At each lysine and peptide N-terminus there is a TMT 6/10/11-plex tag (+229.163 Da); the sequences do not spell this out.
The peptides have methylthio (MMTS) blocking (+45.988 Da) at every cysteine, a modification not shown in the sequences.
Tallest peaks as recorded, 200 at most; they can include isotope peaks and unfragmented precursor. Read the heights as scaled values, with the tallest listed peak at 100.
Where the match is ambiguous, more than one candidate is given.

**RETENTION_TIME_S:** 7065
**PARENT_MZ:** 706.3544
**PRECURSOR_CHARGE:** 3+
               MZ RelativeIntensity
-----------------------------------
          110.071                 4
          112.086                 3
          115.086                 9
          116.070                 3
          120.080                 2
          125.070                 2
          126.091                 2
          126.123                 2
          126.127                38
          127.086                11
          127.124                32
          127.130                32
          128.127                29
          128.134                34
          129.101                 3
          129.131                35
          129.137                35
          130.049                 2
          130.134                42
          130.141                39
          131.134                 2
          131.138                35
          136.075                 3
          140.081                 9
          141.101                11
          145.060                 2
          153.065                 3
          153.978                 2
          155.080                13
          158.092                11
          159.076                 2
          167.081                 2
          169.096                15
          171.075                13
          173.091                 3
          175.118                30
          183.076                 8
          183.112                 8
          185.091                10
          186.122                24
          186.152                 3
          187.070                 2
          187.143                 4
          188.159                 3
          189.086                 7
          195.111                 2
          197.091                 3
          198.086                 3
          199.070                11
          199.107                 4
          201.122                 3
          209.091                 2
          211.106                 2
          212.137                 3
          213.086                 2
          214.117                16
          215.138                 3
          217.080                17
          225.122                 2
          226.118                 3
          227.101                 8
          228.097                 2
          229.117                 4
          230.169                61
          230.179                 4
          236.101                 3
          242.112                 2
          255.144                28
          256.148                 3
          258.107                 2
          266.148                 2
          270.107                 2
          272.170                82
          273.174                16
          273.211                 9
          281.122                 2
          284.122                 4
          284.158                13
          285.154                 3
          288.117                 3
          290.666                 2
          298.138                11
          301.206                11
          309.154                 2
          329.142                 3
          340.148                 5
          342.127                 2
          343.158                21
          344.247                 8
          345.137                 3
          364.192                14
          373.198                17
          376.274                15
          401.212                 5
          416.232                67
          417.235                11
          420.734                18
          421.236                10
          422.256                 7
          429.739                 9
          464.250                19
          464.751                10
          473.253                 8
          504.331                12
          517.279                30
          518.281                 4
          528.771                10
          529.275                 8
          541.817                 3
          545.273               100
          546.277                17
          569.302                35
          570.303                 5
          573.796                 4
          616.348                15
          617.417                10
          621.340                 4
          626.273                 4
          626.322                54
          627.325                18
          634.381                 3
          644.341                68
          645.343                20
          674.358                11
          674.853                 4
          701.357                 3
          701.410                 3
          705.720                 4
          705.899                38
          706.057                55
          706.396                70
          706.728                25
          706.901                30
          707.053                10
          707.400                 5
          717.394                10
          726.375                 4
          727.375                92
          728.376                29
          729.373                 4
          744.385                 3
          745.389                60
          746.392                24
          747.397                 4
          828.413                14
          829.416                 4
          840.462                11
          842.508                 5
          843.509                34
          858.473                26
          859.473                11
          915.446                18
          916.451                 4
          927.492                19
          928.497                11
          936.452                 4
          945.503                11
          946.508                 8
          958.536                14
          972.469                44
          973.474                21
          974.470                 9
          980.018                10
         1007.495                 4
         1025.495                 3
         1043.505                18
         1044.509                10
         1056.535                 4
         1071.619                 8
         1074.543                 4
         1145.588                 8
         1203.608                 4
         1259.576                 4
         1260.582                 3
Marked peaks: 175.118 is y1 | 272.170 is y2 | 401.212 is y3 | 569.302 is y5 | 285.154 is y5(2+) | 626.322 is y6 | 727.375 is y7 | 364.192 is y7(2+) | 828.413 is y8 | 915.446 is y9 | 972.469 is y10 | 1043.505 is y11 | 1259.576 is y13 | 301.206 is b1 | 416.232 is b2 | 545.273 is b3 | 644.341 is b4 | 745.389 is b5 | 858.473 is b6 | 945.503 is b7 | 1074.543 is b8 | 1145.588 is b9 | 158.092 is y1-NH3 | 255.144 is y2-NH3 | 1025.495 is y11-H2O | 840.462 is b6-H2O | 927.492 is b7-H2O | 1056.535 is b8-H2O | 273.211 is a1 | 517.279 is a3 | 616.348 is a4 | 717.394 is a5 | 127.086 is internal GP-CO | 141.101 is internal PA-CO | 145.060 is internal GS | 155.080 is internal GP | 159.076 is internal TG | 169.096 is internal PA | 171.075 is internal ST-H2O | 183.112 is internal VT-H2O | 187.143 is internal TL-CO | 189.086 is internal ST | 199.070 is internal SE-H2O | 199.107 is internal EP-CO | 201.122 is internal VT | 209.091 is internal EP-H2O | 211.106 is internal EV-H2O | 215.138 is internal TL | 217.080 is internal SE | 226.118 is internal GPA | 227.101 is internal EP | 229.117 is internal EV | 258.107 is internal EAG | 270.107 is internal SEA-H2O | 288.117 is internal SEA | 298.138 is internal PAE | 345.137 is internal SEAG | 112.086 is imm R-NH3 | 230.169 is tag ion | 126.123 is reporter ion | 126.127 is reporter ion | 127.124 is reporter ion | 127.130 is reporter ion | 128.127 is reporter ion | 128.134 is reporter ion | 129.131 is reporter ion | 129.137 is reporter ion | 130.134 is reporter ion | 130.141 is reporter ion | 131.134 is reporter ion | 131.138 is reporter ion | 256.148 is y2-NH3 M+1 | 273.174 is y2 M+1 | 417.235 is b2 M+1 | 518.281 is a3 M+1 | 546.277 is b3 M+1 | 570.303 is y5 M+1 | 627.325 is y6 M+1 | 645.343 is b4 M+1 | 728.376 is y7 M+1 | 729.373 is y7 M+2 | 746.392 is b5 M+1 | 747.397 is b5 M+2 | 829.416 is y8 M+1 | 859.473 is b6 M+1 | 916.451 is y9 M+1 | 928.497 is b7-H2O M+1 | 946.508 is b7 M+1 | 973.474 is y10 M+1 | 974.470 is y10 M+2 | 1044.509 is y11 M+1 | 1260.582 is y13 M+1
Peptide candidates: {"ADEVTLSEAGSTTGPAEPR": 0.99}
PTMs: only the fixed ones; Elemental formula: C85[13C]4H146N23[15N]O35; Calculated monoisotopic mass: 2116.0487 Da; Mass error: -3.5 ppm; Intensity explained: 71%; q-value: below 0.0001; Species: Rattus norvegicus; Precursor neutral mass: 2116.041 Da

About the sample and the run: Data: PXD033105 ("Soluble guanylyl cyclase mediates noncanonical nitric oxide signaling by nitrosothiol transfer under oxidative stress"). Species listed for the study: Mus musculus and Rattus norvegicus. The proteins were cleaved with trypsin. Measurements were performed with Q Exactive HF as the instrument.